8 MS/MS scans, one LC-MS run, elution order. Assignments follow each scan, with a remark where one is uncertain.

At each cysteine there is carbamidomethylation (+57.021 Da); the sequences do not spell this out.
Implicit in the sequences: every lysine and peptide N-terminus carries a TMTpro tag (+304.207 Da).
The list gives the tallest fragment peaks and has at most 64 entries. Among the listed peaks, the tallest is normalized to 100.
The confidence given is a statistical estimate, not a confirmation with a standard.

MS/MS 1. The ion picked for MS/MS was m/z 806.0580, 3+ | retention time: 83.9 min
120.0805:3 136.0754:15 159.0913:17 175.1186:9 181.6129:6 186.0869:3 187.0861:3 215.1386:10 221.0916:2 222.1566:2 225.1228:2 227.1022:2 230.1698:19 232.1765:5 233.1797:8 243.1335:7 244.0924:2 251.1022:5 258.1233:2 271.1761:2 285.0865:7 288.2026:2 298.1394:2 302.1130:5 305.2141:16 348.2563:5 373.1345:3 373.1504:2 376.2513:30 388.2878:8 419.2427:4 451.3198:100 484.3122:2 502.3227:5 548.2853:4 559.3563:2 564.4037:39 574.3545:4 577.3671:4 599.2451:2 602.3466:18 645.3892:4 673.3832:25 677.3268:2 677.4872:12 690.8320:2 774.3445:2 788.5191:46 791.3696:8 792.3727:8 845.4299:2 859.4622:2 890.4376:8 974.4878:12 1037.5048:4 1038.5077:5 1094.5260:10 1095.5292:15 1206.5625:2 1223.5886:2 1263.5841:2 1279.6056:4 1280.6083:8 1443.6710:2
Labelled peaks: 175.1186 is y1 +R | 288.2026 is y2 +I | 419.2427 is y3 +M | 548.2853 is y4 +E | 677.3268 is y5 +E | 791.3696 is y6 +N | 890.4376 is y7 +V | 1037.5048 is y8 +F | 1094.5260 is y9 +G | 1279.6056 is y11 +GQ | 376.2513 is b1 +A | 602.3466 is b3 +PE | 673.3832 is b4 +A | 859.4622 is b5 +W | 974.4878 is b6 +D | 271.1761 is y2-NH3 | 774.3445 is y6-NH3 | 348.2563 is a1 | 574.3545 is a3 | 645.3892 is a4 | 298.1394 is internal PEA | 373.1345 is internal NEE | 373.1504 is internal AWD | 599.2451 is internal PEAWD | 120.0805 is immonium F | 136.0754 is immonium Y | 159.0913 is immonium W | 305.2141 is intact tag
Proposed peptides: {"APEAWDYGQGFVNEEMIR": "almost certain, 99%"}
Calculated mass: 2415.1490 Da | Error: +1.3 ppm | Protein match: NADH-cytochrome b5 reductase 3 (CYB5R3, P00387)

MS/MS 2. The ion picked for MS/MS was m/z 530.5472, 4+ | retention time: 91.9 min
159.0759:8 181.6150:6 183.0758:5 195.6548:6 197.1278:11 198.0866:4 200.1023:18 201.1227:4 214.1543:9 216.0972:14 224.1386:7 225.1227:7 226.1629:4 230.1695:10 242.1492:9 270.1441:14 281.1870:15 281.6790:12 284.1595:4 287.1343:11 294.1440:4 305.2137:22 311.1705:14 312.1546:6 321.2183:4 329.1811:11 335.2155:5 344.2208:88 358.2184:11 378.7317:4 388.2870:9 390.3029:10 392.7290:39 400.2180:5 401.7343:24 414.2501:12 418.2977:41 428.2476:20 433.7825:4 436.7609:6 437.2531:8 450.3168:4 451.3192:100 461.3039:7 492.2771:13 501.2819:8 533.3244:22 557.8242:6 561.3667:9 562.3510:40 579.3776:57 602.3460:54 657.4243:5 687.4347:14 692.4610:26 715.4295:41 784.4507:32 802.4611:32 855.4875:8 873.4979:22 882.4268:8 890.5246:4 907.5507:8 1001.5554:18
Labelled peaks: 451.3192 is y1 +K | 226.1629 is y1^2 | 579.3776 is y2 +Q | 692.4610 is y3 +L | 907.5507 is y5 +SQ | 418.2977 is b1 +I | 533.3244 is b2 +D | 561.3667 is y2-H2O | 562.3510 is y2-NH3 | 281.6790 is y2-NH3^2 | 890.5246 is y5-NH3 | 602.3460 is b3-H3PO4 | 715.4295 is b4-H3PO4 | 802.4611 is b5-H3PO4 | 882.4268 is b5-H2O | 873.4979 is b6-H3PO4 | 1001.5554 is b7-H3PO4 | 390.3029 is a1 | 159.0759 is internal SA | 198.0866 is internal SQ-H2O | 200.1023 is internal AQ | 201.1227 is internal LS | 214.1543 is internal QL-CO | 216.0972 is internal SQ | 242.1492 is internal QL | 287.1343 is internal SAQ | 311.1705 is internal QLS-H2O | 329.1811 is internal QLS | 400.2180 is internal LSAQ | 305.2137 is intact tag
Proposed peptides: {"IDS(+79.97)LSAQLSQLQK": "almost certain, 99%"}
Calculated mass: 2118.1583 Da | Error: +0.7 ppm | Protein match: Prelamin-A/C (LMNA, P02545)

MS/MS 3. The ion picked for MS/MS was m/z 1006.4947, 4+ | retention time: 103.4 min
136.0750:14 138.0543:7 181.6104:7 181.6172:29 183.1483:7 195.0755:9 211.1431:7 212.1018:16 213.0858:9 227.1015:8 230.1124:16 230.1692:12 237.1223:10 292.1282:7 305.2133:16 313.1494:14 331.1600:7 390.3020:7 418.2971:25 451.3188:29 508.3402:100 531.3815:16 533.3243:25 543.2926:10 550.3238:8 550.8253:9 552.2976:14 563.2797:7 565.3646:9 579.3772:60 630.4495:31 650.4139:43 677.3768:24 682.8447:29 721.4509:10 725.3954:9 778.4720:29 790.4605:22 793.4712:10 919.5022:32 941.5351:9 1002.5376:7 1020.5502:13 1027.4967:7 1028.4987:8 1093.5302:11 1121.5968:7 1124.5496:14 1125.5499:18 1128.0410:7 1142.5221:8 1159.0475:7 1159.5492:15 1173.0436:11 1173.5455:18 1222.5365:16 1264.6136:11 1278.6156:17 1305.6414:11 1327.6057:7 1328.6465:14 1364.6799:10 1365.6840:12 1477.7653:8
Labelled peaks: 451.3188 is y1 +K | 508.3402 is y2 +G | 579.3772 is y3 +A | 650.4139 is y4 +A | 721.4509 is y5 +A | 778.4720 is y6 +G | 941.5351 is y7 +Y | 1159.5492 is y19^2 | 418.2971 is b1 +L | 533.3243 is b2 +D | 677.3768 is b4 +GS | 790.4605 is b5 +L | 919.5022 is b6 +E | 1020.5502 is b7 +T | 1121.5968 is b8 +T | 1364.6799 is b10 +NE | 1477.7653 is b11 +I | 1002.5376 is b7-H2O | 1173.0436 is b19-H3PO4^2 | 390.3020 is a1 | 183.1483 is internal PL-CO | 211.1431 is internal PL | 212.1018 is internal TQ-H2O | 230.1124 is internal TQ | 292.1282 is internal YGA | 313.1494 is internal TQT-H2O | 331.1600 is internal TQT | 136.0750 is immonium Y | 305.2133 is intact tag | 1173.5455 is b19-H3PO4^2 M+1 | 1365.6840 is b10 M+1
Proposed peptides: {"LDGSLETTNEILDSAS(+79.97)HDCPLVTQTYGAAAGK": "about even, 50%", "LDGSLETTNEILDS(+79.97)ASHDCPLVTQTYGAAAGK": "less likely, 35%", "LDGSLETTNEILDSASHDCPLVT(+79.97)QTYGAAAGK": "less likely, 5%", "LDGSLETTNEILDSASHDCPLVTQT(+79.97)YGAAAGK": "less likely, 5%"}
Protein match: WD repeat domain phosphoinositide-interacting protein 2 (WIPI2, Q9Y4P8)

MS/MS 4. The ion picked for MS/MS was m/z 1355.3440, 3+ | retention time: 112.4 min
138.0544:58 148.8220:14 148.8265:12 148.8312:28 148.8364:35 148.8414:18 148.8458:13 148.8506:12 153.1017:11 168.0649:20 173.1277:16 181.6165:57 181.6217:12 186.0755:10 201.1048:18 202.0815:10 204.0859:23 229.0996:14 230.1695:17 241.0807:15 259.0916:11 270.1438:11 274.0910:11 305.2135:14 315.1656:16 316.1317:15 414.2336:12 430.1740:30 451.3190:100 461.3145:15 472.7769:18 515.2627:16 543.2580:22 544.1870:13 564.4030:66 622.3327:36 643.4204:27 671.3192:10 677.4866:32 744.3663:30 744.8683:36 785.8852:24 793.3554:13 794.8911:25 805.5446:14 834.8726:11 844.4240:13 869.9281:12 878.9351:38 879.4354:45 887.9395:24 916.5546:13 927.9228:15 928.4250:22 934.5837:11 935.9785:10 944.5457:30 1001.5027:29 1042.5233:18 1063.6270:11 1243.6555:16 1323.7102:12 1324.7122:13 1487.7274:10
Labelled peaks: 451.3190 is y1 +K | 564.4030 is y2 +I | 677.4866 is y3 +I | 805.5446 is y4 +Q | 934.5837 is y5 +E | 1063.6270 is y6 +E | 1323.7102 is y8 +ME | 461.3145 is b1 +R | 1042.5233 is b6 | 671.3192 is b9^2 +PSD | 793.3554 is b11^2 +ED | 643.4204 is b3-H3PO4 | 944.5457 is b6-H3PO4 | 472.7769 is b6-H3PO4^2 | 1243.6555 is b9-H3PO4 | 622.3327 is b9-H3PO4^2 | 1487.7274 is b11-H3PO4 | 744.3663 is b11-H3PO4^2 | 794.8911 is b12-H3PO4^2 | 834.8726 is b12-H2O^2 | 844.4240 is b13-H3PO4^2 | 887.9395 is b14-H3PO4^2 | 927.9228 is b14-H2O^2 | 1001.5027 is b16-H3PO4^2 | 201.1048 is internal PM-CO | 202.0815 is internal SN | 229.0996 is internal PM | 241.0807 is internal EE-H2O | 259.0916 is internal EE | 315.1656 is internal SLN | 316.1317 is internal PMS | 414.2336 is internal VSLN | 430.1740 is internal PMSN | 543.2580 is internal PMSNI | 544.1870 is internal PSDED | 305.2135 is intact tag | 744.8683 is b11-H3PO4^2 M+1 | 928.4250 is b14-H2O^2 M+1 | 1324.7122 is y8 M+1
Proposed peptides: {"RLS(+79.97)ATEPSDEDTVSLNVPMSNIMEEEQIIK": "more likely than not, 65%", "RLSAT(+79.97)EPSDEDTVSLNVPMSNIMEEEQIIK": "less likely, 30%"}
Protein match: Leucine-rich repeat and calponin homology domain-containing protein 1 (LRCH1, Q9Y2L9)

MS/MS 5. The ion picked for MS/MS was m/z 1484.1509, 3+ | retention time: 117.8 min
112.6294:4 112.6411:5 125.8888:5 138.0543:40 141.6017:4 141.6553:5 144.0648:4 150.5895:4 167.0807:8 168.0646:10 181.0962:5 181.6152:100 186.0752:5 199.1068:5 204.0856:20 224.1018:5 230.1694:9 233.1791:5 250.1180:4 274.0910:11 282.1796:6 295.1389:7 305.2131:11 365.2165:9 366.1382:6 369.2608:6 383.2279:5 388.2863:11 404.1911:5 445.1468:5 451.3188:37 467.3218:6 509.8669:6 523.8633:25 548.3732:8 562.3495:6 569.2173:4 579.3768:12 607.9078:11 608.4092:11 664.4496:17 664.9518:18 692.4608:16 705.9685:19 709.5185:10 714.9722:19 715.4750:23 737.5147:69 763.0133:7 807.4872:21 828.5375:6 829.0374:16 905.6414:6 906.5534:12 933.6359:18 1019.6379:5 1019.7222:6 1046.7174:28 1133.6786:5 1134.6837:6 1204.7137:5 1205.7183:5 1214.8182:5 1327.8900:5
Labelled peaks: 451.3188 is y1 +K | 579.3768 is y2 +Q | 692.4608 is y3 +L | 807.4872 is y4 +D | 906.5534 is y5 +V | 1019.6379 is y6 +L | 1133.6786 is y7 +N | 1204.7137 is y8 +A | 737.5147 is b1 +K | 369.2608 is b1^2 | 933.6359 is b3 +PV | 467.3218 is b3^2 | 1046.7174 is b4 +L | 523.8633 is b4^2 | 1214.8182 is b6 +PA | 607.9078 is b6^2 | 1327.8900 is b7 +L | 664.4496 is b7^2 | 714.9722 is b8^2 +T | 828.5375 is b10^2 +IN | 562.3495 is y2-NH3 | 705.9685 is b8-H2O^2 | 709.5185 is a1 | 905.6414 is a3 | 181.0962 is internal PT-H2O | 199.1068 is internal PT | 282.1796 is internal LPA | 383.2279 is internal PALT | 305.2131 is intact tag | 608.4092 is b6^2 M+1 | 664.9518 is b7^2 M+1 | 715.4750 is b8^2 M+1 | 1134.6837 is y7 M+1 | 1205.7183 is y8 M+1
Proposed peptides: {"KPVLPALTINPTIAEGPS(+79.97)PTSEGASEANLVDLQK": "about even, 40%", "KPVLPALTINPTIAEGPSPTS(+79.97)EGASEANLVDLQK": "less likely, 15%", "KPVLPALTINPTIAEGPSPTSEGAS(+79.97)EANLVDLQK": "less likely, 15%", "KPVLPALTINPT(+79.97)IAEGPSPTSEGASEANLVDLQK": "less likely, 10%", "something else": "less likely, 20%"}

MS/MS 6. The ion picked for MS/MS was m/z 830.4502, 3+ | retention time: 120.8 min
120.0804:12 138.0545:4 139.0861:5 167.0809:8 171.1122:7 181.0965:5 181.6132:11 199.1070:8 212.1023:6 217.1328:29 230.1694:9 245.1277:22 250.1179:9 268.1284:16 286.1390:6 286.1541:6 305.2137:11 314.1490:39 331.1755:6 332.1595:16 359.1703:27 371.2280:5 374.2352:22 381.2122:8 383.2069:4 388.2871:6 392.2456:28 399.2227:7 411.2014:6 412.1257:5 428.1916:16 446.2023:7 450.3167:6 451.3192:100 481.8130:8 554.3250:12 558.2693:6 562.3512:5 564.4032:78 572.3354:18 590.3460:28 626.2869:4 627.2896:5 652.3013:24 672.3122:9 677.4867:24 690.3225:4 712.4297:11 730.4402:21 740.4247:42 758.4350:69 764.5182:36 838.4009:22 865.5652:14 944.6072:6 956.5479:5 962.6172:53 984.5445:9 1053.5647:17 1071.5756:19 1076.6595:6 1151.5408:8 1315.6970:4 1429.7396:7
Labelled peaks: 451.3192 is y1 +K | 564.4032 is y2 +I | 677.4867 is y3 +L | 764.5182 is y4 +S | 865.5652 is y5 +T | 962.6172 is y6 +P | 481.8130 is y6^2 | 1076.6595 is y7 +N | 392.2456 is b1 +S | 590.3460 is b3 +PT | 758.4350 is b5 +PA | 944.6072 is y6-H2O | 572.3354 is b3-H2O | 740.4247 is b5-H2O | 984.5445 is b7-H2O | 1071.5756 is b8-H3PO4 | 1151.5408 is b8-H2O | 1315.6970 is b10-H3PO4 | 1429.7396 is b11-H3PO4 | 562.3512 is a3 | 730.4402 is a5 | 171.1122 is internal PT-CO | 181.0965 is internal PT-H2O | 199.1070 is internal PT | 212.1023 is internal NP | 217.1328 is internal PF-CO | 245.1277 is internal PF | 268.1284 is internal PTS-H2O | 286.1390 is internal PTS | 359.1703 is internal PFN | 399.2227 is internal PTSL | 412.1257 is internal PFS(+79.97) | 120.0804 is immonium F | 305.2137 is intact tag
Proposed peptides: {"SPTPAPFS(+79.97)PFNPTSLIK": "about even, 50%", "SPT(+79.97)PAPFSPFNPTSLIK": "less likely, 30%", "S(+79.97)PTPAPFSPFNPTSLIK": "less likely, 20%"}
Protein match: ETS-related transcription factor Elf-4 (ELF4, Q99607)

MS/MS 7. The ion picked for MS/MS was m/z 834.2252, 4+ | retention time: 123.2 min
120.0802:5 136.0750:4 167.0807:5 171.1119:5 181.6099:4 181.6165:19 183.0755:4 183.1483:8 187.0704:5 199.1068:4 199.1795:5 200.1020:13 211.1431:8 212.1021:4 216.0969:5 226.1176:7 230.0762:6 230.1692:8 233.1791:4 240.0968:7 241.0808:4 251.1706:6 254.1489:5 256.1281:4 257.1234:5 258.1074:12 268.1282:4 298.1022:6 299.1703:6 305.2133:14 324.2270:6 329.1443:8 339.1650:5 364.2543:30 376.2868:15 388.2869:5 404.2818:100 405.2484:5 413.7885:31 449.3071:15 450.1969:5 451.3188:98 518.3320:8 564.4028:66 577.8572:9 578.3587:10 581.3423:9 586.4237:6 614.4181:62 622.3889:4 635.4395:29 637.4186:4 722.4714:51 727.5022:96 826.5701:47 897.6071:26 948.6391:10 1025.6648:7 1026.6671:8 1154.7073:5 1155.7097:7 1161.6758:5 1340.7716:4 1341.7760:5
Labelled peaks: 451.3188 is y1 +K | 564.4028 is y2 +L | 635.4395 is y3 +A | 722.4714 is y4 +S | 948.6391 is y6 +II | 404.2818 is b1 +V | 614.4181 is b3 +PI | 727.5022 is b4 +L | 826.5701 is b5 +V | 897.6071 is b6 +A | 1025.6648 is b7 +Q | 1154.7073 is b8 +E | 1340.7716 is b10 +GE | 376.2868 is a1 | 586.4237 is a3 | 171.1119 is internal VA | 183.1483 is internal PI-CO | 187.0704 is internal EG | 200.1020 is internal AQ | 211.1431 is internal PI | 216.0969 is internal SQ | 230.0762 is internal ND | 240.0968 is internal QE-H2O | 257.1234 is internal QQ | 258.1074 is internal QE | 299.1703 is internal VAQ | 324.2270 is internal PIL | 329.1443 is internal AQE | 622.3889 is internal PILVAQ | 305.2133 is intact tag | 1026.6671 is b7 M+1 | 1155.7097 is b8 M+1 | 1341.7760 is b10 M+1
Proposed peptides: {"VPILVAQEGESSQQLNDSSVIISALK": "almost certain, 99%"}
Calculated mass: 3332.8688 Da | Error: +0.9 ppm | Protein match: Prostaglandin E synthase 2 (PTGES2, Q9H7Z7)

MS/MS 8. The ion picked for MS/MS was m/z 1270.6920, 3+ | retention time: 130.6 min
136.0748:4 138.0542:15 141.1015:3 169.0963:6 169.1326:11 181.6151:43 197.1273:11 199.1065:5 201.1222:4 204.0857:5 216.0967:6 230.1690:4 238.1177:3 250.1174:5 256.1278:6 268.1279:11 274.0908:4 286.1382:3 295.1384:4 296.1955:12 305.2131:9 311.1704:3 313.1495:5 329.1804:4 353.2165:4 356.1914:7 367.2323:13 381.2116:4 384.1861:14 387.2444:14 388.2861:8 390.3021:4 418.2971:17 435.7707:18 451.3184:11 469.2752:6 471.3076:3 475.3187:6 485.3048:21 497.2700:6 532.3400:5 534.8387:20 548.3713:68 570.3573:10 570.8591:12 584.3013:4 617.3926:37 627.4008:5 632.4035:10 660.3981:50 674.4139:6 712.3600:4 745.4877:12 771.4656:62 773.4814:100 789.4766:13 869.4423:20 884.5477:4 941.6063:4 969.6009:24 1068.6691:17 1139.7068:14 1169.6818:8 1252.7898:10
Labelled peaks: 451.3184 is y1 +K | 548.3713 is y2 +P | 869.4423 is y5 +PGS(+79.97) | 418.2971 is b1 +L | 475.3187 is b2 +G | 532.3400 is b3 +G | 660.3981 is b4 +Q | 773.4814 is b5 +L | 969.6009 is b7 +PV | 1068.6691 is b8 +V | 1139.7068 is b9 +A | 1252.7898 is b10 +I | 617.3926 is y3-H3PO4 | 674.4139 is y4-H3PO4 | 771.4656 is y5-H3PO4 | 884.5477 is y6-H3PO4 | 1169.6818 is y9-H3PO4 | 390.3021 is a1 | 632.4035 is a4 | 745.4877 is a5 | 941.6063 is a7 | 141.1015 is internal PA-CO | 169.0963 is internal PA | 169.1326 is internal PV-CO | 197.1273 is internal PV | 199.1065 is internal PT | 201.1222 is internal IS | 216.0967 is internal SQ | 238.1177 is internal PAS-H2O | 256.1278 is internal PAS | 268.1279 is internal PTS-H2O | 286.1382 is internal PTS | 295.1384 is internal SQP-H2O | 296.1955 is internal PVV | 311.1704 is internal LSQ-H2O | 313.1495 is internal SQP | 329.1804 is internal LSQ | 356.1914 is internal GGQL | 367.2323 is internal PVVA | 384.1861 is internal PASGA | 497.2700 is internal PASGAL | 136.0748 is immonium Y | 305.2131 is intact tag
Proposed peptides: {"LGGQLPVVAISLSEYPASGALSQPTSIPGS(+79.97)PK": "almost certain, 99%"}
Calculated mass: 3809.0513 Da | Error: +0.8 ppm | Protein match: Pleckstrin homology-like domain family B member 1 (PHLDB1, Q86UU1)

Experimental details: The specimen is from Homo sapiens. Urea lysis, reduction/alkylation, LysC/trypsin digestion, TMT16 labelling, pooling, Fe-NTA phosphopeptide enrichment, StageTip desalting; hrMS2 on Orbitrap Eclipse (flow-through fractionated by basic reverse phase for RTS-SPS-MS3). Recorded for this sample: strain: RPE1; material: cells; tmt mix: wild type and Cdh1 mutant, barasertib and untreated. Proteins were cut into peptides with trypsin. Note that the data were acquired on Orbitrap Eclipse with HCD fragmentation.